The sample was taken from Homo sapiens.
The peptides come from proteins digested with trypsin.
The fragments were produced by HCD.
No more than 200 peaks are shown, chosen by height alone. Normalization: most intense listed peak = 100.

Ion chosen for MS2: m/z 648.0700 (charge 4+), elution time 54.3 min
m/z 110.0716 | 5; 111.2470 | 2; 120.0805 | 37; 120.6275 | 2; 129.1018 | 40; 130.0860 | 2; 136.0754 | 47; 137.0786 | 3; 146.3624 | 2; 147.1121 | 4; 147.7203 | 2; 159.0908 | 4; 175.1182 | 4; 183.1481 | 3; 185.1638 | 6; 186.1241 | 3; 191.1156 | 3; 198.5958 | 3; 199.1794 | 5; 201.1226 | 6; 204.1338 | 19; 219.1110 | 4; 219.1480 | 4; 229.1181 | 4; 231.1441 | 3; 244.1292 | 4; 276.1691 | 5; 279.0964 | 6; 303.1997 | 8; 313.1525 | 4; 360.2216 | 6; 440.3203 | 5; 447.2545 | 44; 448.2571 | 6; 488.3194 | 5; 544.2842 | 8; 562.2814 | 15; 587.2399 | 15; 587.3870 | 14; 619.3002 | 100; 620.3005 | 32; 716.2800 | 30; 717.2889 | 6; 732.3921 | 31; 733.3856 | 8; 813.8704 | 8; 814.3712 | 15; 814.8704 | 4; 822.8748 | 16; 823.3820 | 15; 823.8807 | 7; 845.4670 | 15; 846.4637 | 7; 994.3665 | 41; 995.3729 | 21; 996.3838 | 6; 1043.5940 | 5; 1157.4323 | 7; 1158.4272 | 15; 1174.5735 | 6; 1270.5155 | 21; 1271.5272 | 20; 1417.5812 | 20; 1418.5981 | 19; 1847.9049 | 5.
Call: [Carbamyl]-GTRDDEYDYLFKVVLIGDSGVGK (confidence 90%)
Chemical formula: C115H177N29O39
Calculated mass: 2588.2758 Da
Precursor mass error: -9.6 ppm
Intensity explained: 57%
Cleavages seen: 11 of 22
Annotation:
- immonium F, 120.0805
- y1-H2O, 129.1018
- y1-NH3, 130.0860
- immonium Y, 136.0754
- immonium Y M+1, 137.0786
- y1, 147.1121
- y2-H2O, 186.1241
- y2, 204.1338
- int. SGV, 244.1292
- int. FK, 276.1691
- int. YD, 279.0964
- y3, 303.1997
- y4, 360.2216
- int. KVVL, 440.3203
- y5, 447.2545
- y5 M+1, 448.2571
- int. LFKV, 488.3194
- y6, 562.2814
- y7, 619.3002
- y7 M+1, 620.3005
- y8, 732.3921
- b13-H2O^2+, 814.3712
- b13-H2O^2+ M+1, 814.8704
- y9, 845.4670
- y9 M+1, 846.4637
- y11, 1043.5940
- b9, 1158.4272